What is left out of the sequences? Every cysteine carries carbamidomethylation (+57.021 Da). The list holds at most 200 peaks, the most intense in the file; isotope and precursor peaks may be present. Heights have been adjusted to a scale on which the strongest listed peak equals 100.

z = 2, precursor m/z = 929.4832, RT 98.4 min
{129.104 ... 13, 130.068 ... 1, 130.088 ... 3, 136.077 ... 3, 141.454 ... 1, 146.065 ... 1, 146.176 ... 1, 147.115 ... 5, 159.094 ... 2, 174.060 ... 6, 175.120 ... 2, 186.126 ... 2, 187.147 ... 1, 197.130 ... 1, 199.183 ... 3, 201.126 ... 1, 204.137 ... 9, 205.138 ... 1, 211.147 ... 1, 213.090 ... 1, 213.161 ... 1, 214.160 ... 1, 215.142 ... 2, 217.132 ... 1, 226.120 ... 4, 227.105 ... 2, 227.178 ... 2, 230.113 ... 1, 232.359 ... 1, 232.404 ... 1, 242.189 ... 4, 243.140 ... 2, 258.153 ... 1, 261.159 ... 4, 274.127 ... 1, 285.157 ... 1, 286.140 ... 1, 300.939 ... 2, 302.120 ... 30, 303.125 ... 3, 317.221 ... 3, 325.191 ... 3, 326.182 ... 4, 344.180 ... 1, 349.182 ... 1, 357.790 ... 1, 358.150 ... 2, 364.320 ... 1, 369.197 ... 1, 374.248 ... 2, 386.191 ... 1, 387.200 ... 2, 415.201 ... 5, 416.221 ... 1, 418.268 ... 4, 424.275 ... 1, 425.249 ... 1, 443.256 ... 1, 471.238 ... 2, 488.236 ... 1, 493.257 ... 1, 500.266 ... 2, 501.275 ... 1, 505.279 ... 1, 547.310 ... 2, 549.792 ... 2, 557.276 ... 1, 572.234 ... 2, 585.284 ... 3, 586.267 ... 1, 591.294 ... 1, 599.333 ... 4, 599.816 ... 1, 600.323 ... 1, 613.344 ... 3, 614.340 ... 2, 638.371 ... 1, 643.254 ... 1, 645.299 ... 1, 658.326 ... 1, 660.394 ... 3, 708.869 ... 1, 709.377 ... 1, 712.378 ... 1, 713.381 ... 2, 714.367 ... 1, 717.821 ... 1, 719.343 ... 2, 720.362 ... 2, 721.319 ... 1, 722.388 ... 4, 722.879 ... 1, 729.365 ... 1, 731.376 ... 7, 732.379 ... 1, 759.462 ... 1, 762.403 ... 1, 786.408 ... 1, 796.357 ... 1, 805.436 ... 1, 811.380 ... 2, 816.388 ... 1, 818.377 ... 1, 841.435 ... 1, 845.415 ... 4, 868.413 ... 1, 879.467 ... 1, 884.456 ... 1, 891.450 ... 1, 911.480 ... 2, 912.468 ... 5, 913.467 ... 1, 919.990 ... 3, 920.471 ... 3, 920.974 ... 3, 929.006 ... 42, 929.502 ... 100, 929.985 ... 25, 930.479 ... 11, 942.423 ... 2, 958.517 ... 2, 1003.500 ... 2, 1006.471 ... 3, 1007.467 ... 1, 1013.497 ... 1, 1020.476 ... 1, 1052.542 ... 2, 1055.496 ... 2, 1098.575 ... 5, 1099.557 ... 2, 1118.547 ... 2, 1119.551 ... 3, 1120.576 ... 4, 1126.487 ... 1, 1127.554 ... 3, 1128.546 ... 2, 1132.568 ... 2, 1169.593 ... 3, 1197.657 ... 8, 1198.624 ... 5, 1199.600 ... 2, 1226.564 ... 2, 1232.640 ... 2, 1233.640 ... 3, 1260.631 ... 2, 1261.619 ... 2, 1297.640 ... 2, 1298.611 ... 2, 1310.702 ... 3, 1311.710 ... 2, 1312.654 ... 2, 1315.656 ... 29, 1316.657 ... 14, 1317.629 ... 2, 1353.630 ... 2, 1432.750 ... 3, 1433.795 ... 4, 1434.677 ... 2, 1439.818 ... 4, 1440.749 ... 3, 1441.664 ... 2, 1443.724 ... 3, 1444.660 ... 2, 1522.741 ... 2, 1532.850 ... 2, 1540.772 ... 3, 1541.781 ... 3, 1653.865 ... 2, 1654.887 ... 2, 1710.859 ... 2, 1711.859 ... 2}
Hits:
1) (+42.01)-MQLKPMEINPEMLNK (near certain, 99%)
Mods: acetylation on the N-terminus | Theoretical neutral mass: 1856.9198 Da | Precursor mass error: +17.2 ppm | Share of listed intensity explained: 26% | Cleavages seen: 11 of 14 | Protein: Ubiquitin carboxyl-terminal hydrolase isozyme L1 (UCHL1, P09936) | Residues: 1-15 | Organism: Homo sapiens | Measured neutral mass: 1856.952 Da | Order not shown by the fragments: P5-E7, P10-E11
Peak identities:
- 302.120: b2
- 1315.656: y11
- 1316.657: y11 isotope
- 129.104: y1-H2O
- 731.376: y6
- 174.060: b1
- 147.115: y1
- 415.201: b3
- 261.159: y2
- 845.415: y7
- 1127.554: b9
- 920.471: p-H2O²⁺
- 303.125: b2 isotope
- 1443.724: y12
- 325.191: int. INP
- 130.088: y1-NH3
- 920.974: p-H2O²⁺ isotope
- 1298.611: y11-NH3
- 713.381: y6-H2O
- 958.517: y8
- 1711.859: b14
- 471.238: y8-NH3²⁺
- 1353.630: b11
- 1297.640: y11-H2O
- 387.200: a3
- 374.248: y3
- 274.127: a2
- 658.326: y11²⁺
- 505.279: y4
- 732.379: y6 isotope
- 146.065: a1

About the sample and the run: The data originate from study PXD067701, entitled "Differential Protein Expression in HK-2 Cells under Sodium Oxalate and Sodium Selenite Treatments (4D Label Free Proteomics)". The sample material stems from Homo sapiens. Experimental condition: strain: HK-2; material: cells; treatment: sodium oxalate. The digestion used trypsin. MS instrument: Q Exactive | fragmentation: HCD.